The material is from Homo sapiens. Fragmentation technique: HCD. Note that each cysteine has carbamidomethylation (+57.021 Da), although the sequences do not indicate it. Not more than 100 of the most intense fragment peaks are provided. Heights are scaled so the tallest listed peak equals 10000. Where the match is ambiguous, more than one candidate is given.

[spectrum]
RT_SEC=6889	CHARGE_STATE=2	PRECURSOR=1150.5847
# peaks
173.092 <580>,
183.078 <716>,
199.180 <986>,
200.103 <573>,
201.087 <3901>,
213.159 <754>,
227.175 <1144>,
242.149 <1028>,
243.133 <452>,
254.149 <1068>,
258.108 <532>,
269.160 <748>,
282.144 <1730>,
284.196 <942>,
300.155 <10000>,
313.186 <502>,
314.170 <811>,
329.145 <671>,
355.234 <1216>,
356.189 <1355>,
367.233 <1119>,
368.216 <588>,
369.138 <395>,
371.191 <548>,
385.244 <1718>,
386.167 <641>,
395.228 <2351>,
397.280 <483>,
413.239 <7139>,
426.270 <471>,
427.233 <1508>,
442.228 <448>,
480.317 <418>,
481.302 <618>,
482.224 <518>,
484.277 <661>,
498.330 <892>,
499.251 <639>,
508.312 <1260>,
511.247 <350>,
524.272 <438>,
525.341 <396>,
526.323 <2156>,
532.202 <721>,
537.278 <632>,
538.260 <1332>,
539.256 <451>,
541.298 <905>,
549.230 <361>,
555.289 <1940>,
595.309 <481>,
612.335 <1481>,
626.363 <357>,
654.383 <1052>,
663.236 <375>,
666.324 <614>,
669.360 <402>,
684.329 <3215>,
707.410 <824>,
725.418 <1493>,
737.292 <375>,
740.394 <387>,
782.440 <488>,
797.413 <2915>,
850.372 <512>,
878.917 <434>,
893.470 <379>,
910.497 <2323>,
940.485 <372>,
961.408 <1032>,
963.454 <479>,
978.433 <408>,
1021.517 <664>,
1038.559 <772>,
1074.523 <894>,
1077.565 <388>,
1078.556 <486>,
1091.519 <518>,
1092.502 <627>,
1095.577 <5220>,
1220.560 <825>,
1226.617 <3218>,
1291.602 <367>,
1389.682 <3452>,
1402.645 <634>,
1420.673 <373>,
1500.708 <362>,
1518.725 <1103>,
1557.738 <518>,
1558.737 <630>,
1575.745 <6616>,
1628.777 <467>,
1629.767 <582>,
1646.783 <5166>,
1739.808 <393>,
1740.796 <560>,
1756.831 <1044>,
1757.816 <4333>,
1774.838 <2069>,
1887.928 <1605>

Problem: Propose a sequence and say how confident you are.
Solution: EAVLIQAGEYMGQLLEQASLH
Est. probability: 99%

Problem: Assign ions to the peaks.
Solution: y2 at 269.160; y3 at 356.189; y4 at 427.233; y5 at 555.289; y6 at 684.329; y7 at 797.413; y8 at 910.497; y9 at 1038.559; y10 at 1095.577; y11 at 1226.617; y12 at 1389.682; y13 at 1518.725; y14 at 1575.745; y15 at 1646.783; y16 at 1774.838; y17 at 1887.928; b2 at 201.087; b3 at 300.155; b4 at 413.239; b5 at 526.323; b6 at 654.383; b7 at 725.418; b8 at 782.440; y5-H2O at 537.278; y5-NH3 at 538.260; y6-H2O at 666.324; y10-H2O at 1077.565; y10-NH3 at 1078.556; y13-H2O at 1500.708; y14-H2O at 1557.738; y15-H2O at 1628.777; y15-NH3 at 1629.767; y16-H2O at 1756.831; y16-NH3 at 1757.816; y16-H2O++ at 878.917; b2-H2O at 183.078; b3-H2O at 282.144; b4-H2O at 395.228; b5-H2O at 508.312; b7-H2O at 707.410; b9-H2O at 893.470; a2 at 173.092; a4 at 385.244; a5 at 498.330; int(LI-CO) at 199.180; int(QA) at 200.103; int(VL) at 213.159; int(LI) at 227.175; int(IQ) at 242.149; int(LE) at 243.133; int(EQ) at 258.108; int(AVL) at 284.196; int(IQA) at 313.186; int(EQA) at 329.145; int(LIQ) at 355.234; int(LEQ) at 371.191; int(QAGE) at 386.167; int(AVLI) at 397.280; int(LIQA) at 426.270; int(LEQA) at 442.228; int(QLLE) at 484.277; y14-H2O iso1 at 1558.737

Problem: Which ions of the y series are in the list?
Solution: y2, y3, y4, y5, y6, y7, y8, y9, y10, y11, y12, y13, y14, y15, y16 and y17.